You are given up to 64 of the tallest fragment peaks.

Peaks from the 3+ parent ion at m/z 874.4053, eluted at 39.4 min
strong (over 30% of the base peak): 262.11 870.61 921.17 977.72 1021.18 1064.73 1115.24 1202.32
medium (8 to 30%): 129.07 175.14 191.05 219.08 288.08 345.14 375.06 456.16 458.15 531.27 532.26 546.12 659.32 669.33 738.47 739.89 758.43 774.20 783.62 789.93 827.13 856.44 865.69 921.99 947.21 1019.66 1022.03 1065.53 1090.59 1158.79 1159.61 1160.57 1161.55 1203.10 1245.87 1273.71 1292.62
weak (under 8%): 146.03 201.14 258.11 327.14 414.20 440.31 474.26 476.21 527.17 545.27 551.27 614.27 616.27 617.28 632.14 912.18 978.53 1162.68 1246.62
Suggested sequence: MSSSTSSLTSSSSVSDGFKVQGPDSR
Confidence in the match: 99%
Alternatives: none in contention
PTMs: none
Formula: C105H173N31O45S
Calculated monoisotopic mass: 2620.1923 Da
Error: +0.7 ppm
Explained intensity: 65%
Cleavages seen: 20 of 25
Species: Mus musculus
Fragment assignments:
y1: 175.14
a2: 191.05
b2-18: 201.14
b2: 219.08
y2: 262.11
b3-18: 288.08
b4-18: 375.06
y4-18: 456.16
y4: 474.26
b5-18: 476.21
y5: 531.27
y18^3+: 614.27
y6: 659.32
y14^2+: 739.89
y7: 758.43
y15^2+: 783.62
y16^2+: 827.13
y17^2+: 870.61
y18^2+: 921.17
y19^2+: 977.72
y20^2+: 1021.18
y21^2+: 1064.73
y10: 1090.59
y22^2+: 1115.24
y23^2+: 1158.79
y24^2+: 1202.32
y25^2+: 1245.87
y12: 1292.62

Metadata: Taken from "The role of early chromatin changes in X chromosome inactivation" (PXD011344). Sample from Mus musculus. Nuclear extracts, anti-FLAG M2 magnetic bead IP, on-bead trypsin/LysC digestion, C18 StageTip desalting; nano-LC on 50 cm C18 column, 100 min gradient, Orbitrap Fusion with HCD fragmentation and ion trap MS2; label-free quantification. Conditions of this sample: strain: TX1072 female embryonic stem cell line or derived clone; material: embryonic stem cell nuclear extract; extract: anti-FLAG immunoprecipitation, on-bead digest. Proteins were cut into peptides with trypsin. Instrument: Orbitrap Fusion, HCD. Fragments were measured at unit resolution, so match them within 0.5 m/z.